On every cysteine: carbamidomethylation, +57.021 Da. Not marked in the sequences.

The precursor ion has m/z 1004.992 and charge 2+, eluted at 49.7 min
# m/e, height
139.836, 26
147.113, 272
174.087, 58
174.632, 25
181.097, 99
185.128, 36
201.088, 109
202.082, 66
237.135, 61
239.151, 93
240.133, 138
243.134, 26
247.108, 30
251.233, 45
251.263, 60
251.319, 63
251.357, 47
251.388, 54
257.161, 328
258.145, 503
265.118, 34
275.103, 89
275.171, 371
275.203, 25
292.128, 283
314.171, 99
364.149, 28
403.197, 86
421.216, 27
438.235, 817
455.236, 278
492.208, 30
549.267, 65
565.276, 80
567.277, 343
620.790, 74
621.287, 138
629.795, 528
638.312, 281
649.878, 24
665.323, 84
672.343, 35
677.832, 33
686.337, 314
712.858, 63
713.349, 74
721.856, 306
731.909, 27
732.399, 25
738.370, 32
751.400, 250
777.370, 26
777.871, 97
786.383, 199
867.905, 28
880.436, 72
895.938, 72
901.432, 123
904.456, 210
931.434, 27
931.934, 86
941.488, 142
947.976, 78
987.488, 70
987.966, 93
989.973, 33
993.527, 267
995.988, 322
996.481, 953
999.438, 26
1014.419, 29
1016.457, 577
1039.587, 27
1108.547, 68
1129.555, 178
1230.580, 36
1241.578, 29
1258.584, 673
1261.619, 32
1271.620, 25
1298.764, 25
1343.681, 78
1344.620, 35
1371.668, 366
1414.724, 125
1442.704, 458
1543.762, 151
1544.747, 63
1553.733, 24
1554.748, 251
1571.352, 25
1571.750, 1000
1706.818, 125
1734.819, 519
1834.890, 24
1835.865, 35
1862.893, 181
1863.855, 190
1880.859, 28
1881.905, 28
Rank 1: NSPRPWYDLELAEYQK - 99%
Modified residues: none | Monoisotopic mass: 2007.9690 Da | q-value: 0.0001 | Source protein: Titin (PSYICH_LOCUS13344, A0A9P0D1M7) | Location: 4173-4188 | Residues the ladder does not order: P3-R4, P5-W6
Peak labels:
m/z 147.113: y1
m/z 174.087: a2
m/z 185.128: int(LA)
m/z 201.088: int(AE)
m/z 202.082: b2
m/z 243.134: int(LE)
m/z 257.161: y2-H2O
m/z 258.145: y2-NH3
m/z 275.171: y2
m/z 292.128: int(YQ)
m/z 314.171: int(ELA)
m/z 364.149: int(AEY)
m/z 438.235: y3
m/z 455.236: b4
m/z 492.208: int(AEYQ)
m/z 549.267: y4-H2O
m/z 565.276: b9^2
m/z 567.277: y4
m/z 620.790: b10-H2O^2
m/z 621.287: y5-NH3
m/z 629.795: b10^2
m/z 638.312: y5
m/z 677.832: b11-NH3^2
m/z 686.337: b11^2
m/z 712.858: b12-H2O^2
m/z 713.349: b12-NH3^2
m/z 721.856: b12^2
m/z 738.370: b6
m/z 751.400: y6
m/z 777.370: b13-H2O^2
m/z 777.871: y12^2
m/z 786.383: b13^2
m/z 867.905: b14^2
m/z 880.436: y7
m/z 895.938: y14-NH3^2
m/z 901.432: b7
m/z 904.456: y14^2
m/z 931.934: b15^2
m/z 947.976: y15^2
m/z 993.527: y8
m/z 995.988: parent-H2O^2
m/z 996.481: parent-NH3^2
m/z 999.438: b8-NH3
m/z 1016.457: b8
m/z 1108.547: y9
m/z 1129.555: b9
m/z 1258.584: b10
m/z 1271.620: y10
m/z 1343.681: a11
m/z 1371.668: b11
m/z 1442.704: b12
m/z 1543.762: a13
m/z 1553.733: b13-H2O
m/z 1554.748: y12
m/z 1571.750: b13
m/z 1706.818: a14
m/z 1734.819: b14
m/z 1862.893: b15

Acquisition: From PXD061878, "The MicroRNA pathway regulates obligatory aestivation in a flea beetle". Origin (species): Psylliodes chrysocephalus. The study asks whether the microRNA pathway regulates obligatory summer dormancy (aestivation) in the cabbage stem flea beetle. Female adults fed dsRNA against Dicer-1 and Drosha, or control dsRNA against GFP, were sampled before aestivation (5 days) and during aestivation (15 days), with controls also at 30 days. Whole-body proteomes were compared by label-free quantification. Proteins were digested with trypsin. Setup: Q Exactive, HCD.